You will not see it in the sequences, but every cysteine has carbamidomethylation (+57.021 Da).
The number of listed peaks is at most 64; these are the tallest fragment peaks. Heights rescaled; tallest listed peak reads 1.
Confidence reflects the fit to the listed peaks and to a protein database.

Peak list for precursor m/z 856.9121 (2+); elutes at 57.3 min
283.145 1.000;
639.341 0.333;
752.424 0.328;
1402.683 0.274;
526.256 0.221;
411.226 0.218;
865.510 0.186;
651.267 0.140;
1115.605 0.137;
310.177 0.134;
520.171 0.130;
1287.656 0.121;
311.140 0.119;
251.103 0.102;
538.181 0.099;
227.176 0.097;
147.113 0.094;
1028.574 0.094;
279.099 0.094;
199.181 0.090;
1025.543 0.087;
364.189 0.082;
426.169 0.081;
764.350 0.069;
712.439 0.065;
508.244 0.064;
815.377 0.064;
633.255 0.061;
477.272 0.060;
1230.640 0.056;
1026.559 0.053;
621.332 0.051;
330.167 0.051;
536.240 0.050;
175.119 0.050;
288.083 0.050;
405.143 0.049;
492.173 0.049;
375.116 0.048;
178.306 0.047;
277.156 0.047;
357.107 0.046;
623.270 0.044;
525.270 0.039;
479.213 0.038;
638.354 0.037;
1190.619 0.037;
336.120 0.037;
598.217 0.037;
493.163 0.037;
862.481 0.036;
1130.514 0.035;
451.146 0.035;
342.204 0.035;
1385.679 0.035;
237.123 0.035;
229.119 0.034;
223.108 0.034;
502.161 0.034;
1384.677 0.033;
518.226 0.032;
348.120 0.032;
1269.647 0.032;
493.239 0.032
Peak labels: 147.113 y(1) +K, 310.177 y(2) +Y, 411.226 y(3) +T, 526.256 y(4) +N[Deamidated], 639.341 y(5) +L, 752.424 y(6) +I, 865.510 y(7) +I, 1028.574 y(8) +Y, 1115.605 y(9) +S, 1230.640 y(10) +D, 1287.656 y(11) +G, 1402.683 y(12) +D, 311.140 b(2) +FY, 426.169 b(3) +D, 598.217 b(5) +GD, 508.244 y(4)-H2O, 621.332 y(5)-H2O, 1269.647 y(11)-H2O, 1384.677 y(12)-H2O, 283.145 a(2), 199.181 int II-CO, 223.108 int SY-CO, 227.176 int II, 229.119 int LN[Deamidated], 251.103 int SY, 277.156 int YI, 279.099 int YD, 288.083 int DGD, 330.167 int LN[Deamidated]T, 336.120 int YDG, 342.204 int ILN[Deamidated], 364.189 int SYI, 375.116 int DGDS, 451.146 int YDGD, 477.272 int SYII, 1385.679 y(12)-H2O M+1
What it could be:
1. FYDGDSYIILN[Deamidated]TYK, 98%
Modifications: deamidation on N11 | Chemical formula: C81H113N15O26 | Matched intensity: 75% | Residues the ladder does not order: F1-Y2

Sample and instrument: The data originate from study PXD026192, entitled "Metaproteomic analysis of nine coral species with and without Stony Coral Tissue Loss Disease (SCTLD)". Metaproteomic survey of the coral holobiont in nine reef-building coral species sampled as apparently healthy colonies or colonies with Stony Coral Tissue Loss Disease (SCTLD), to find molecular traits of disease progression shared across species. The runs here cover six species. Sample conditions: organism: Colpophyllia natans; material: coral nubbin (tissue with skeleton). Protease for the digest: trypsin. Which instrument? Orbitrap Fusion Lumos.